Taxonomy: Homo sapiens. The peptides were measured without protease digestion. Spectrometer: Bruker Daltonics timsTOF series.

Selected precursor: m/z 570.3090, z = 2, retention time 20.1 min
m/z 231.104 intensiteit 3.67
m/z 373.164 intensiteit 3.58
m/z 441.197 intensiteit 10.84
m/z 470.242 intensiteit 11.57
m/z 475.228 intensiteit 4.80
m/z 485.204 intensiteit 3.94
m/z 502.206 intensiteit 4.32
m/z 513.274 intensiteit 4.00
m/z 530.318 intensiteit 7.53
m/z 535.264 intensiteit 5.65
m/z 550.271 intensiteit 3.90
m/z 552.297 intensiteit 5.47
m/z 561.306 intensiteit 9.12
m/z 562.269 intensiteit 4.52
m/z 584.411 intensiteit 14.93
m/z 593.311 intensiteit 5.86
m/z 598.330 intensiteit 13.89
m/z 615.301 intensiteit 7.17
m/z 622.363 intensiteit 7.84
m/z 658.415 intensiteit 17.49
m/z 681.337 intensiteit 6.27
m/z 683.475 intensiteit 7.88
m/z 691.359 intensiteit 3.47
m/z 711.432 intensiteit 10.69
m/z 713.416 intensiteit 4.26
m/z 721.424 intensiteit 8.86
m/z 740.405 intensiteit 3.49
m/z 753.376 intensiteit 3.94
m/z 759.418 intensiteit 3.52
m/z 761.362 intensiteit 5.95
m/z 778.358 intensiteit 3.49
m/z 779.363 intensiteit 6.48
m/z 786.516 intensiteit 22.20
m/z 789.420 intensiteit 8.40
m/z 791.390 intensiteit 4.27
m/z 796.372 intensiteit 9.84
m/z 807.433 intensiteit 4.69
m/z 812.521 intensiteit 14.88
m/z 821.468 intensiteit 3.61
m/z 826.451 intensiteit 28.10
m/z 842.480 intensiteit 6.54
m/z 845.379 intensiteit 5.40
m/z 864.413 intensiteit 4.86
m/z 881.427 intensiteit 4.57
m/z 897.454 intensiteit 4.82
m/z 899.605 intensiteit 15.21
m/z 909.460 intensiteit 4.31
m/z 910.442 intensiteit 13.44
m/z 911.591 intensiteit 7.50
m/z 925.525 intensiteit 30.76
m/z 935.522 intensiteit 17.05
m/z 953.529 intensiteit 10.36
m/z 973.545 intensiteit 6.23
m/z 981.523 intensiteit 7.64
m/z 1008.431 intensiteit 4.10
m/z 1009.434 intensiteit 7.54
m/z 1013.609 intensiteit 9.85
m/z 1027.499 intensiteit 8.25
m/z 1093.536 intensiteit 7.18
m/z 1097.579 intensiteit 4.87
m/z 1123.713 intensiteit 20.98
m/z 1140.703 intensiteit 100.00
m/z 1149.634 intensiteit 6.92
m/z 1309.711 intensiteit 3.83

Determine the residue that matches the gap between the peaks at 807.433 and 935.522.
The peaks are 128.089 apart, matching lysine (K) with residue mass 128.095.

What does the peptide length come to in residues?
It contains 9 residues.

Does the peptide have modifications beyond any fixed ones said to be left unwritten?
Modifications to report: none.

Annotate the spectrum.
470.242 y3 +HKW, 598.330 y4 +K, 711.432 y5 +L, 826.451 y6 +D, 925.525 y7 +V, 807.433 b7, 935.522 b8 +K, 789.420 b7-H2O, 561.306 precursor-H2O++

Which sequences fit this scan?
DVVDLKHKW [very strong]
Likely interfering peptide: TEIDEKEYI (2+, m/z 570.27): 552.297 y4, 681.337 y5, 796.372 y6, 845.379 b7, 909.460 y7, 1008.431 b8